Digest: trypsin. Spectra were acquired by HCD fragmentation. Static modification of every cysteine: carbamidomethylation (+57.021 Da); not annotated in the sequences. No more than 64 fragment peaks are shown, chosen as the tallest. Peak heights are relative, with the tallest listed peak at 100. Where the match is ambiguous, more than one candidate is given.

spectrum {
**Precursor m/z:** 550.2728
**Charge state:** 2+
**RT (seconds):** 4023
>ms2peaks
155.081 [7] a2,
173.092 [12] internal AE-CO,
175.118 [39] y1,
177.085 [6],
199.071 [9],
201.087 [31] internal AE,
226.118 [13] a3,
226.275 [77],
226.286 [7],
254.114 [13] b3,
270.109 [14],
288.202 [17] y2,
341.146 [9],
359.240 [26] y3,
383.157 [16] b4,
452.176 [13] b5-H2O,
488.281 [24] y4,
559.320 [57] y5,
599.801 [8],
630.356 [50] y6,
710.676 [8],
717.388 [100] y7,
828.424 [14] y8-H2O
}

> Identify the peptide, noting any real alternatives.
* (-17.03)-QAAESAAEALR - confident